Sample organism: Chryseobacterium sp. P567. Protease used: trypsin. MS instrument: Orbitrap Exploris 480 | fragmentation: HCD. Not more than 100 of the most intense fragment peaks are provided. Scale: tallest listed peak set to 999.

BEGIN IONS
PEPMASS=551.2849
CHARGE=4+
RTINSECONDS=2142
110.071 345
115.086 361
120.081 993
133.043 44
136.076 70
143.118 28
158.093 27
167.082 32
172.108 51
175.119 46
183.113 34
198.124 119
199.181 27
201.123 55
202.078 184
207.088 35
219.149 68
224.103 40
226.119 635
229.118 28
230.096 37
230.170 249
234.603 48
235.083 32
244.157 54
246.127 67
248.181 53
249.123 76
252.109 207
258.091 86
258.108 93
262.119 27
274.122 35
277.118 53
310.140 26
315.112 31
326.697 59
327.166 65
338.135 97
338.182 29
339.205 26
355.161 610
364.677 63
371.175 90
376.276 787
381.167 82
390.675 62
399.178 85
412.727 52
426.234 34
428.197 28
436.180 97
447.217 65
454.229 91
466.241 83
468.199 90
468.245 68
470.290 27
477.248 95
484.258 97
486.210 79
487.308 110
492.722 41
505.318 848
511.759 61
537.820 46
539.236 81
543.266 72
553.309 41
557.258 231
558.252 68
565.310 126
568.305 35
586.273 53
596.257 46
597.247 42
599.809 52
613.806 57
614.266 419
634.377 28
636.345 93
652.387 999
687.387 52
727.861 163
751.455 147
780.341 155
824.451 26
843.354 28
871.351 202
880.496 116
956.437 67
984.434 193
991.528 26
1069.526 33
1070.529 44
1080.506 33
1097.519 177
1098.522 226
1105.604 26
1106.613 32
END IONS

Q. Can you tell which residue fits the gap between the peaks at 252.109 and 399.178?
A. The gap comes to 147.069. The residue that fits is phenylalanine (F), residue mass 147.068.

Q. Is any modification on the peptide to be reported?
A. Yes, it bears carbamidomethylation on C8 and a TMT 6/10/11-plex tag on K17.

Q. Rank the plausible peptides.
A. HNFSAGPC[Carbamidomethyl]ILPQEVFEK[TMT6plex] (99%)

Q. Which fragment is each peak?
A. [(110.071, "immonium H"), (120.081, "immonium F"), (133.043, "immonium C(cam)"), (198.124, "int PQ-CO"), (201.123, "int EV-CO"), (226.119, "int PQ"), (229.118, "int EV"), (230.096, "int PC[Carbamidomethyl]-CO"), (230.170, "intact tag"), (234.603, "b4-H2O++"), (235.083, "b2-NH3+"), (244.157, "y2-H2O++"), (246.127, "int C[Carbamidomethyl]I-CO"), (249.123, "int FE-CO"), (252.109, "b2+"), (258.091, "int PC[Carbamidomethyl]"), (258.108, "int QE"), (262.119, "int NF"), (274.122, "int C[Carbamidomethyl]I"), (277.118, "int FE"), (315.112, "int GPC[Carbamidomethyl]"), (326.697, "y3++"), (339.205, "int LPQ"), (355.161, "int PQE"), (371.175, "int PC[Carbamidomethyl]I"), (376.276, "y1+"), (381.167, "b3-H2O+"), (399.178, "b3+"), (428.197, "int GPC[Carbamidomethyl]I"), (436.180, "b8++"), (454.229, "int PQEV"), (468.199, "b4-H2O+"), (468.245, "int LPQE"), (484.258, "int PC[Carbamidomethyl]IL"), (486.210, "b4+"), (487.308, "y2-H2O+"), (492.722, "b9++"), (505.318, "y2+"), (539.236, "b5-H2O+"), (553.309, "y7++"), (586.273, "a6+"), (596.257, "b6-H2O+"), (597.247, "b6-NH3+"), (614.266, "b6+"), (634.377, "y3-H2O+"), (652.387, "y3+"), (751.455, "y4+"), (843.354, "a8+"), (871.351, "b8+"), (880.496, "y5+"), (956.437, "a9+"), (984.434, "b9+"), (991.528, "y6-NH3+"), (1069.526, "a10+"), (1070.529, "a10+ 13C"), (1097.519, "b10+"), (1098.522, "b10+ 13C"), (1105.604, "y7+"), (1106.613, "y7+ 13C")]

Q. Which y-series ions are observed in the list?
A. y1, y2, y3, y4, y5 and y7.

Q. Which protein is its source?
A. Phosphoserine aminotransferase (serC, A0AAD1DXU9, Chryseobacterium indologenes), residues 5 to 21; it is shared, with other genes numbering 1.

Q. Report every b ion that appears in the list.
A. b2, b3, b4, b6, b8, b9 and b10.

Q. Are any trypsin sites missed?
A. The peptide contains none.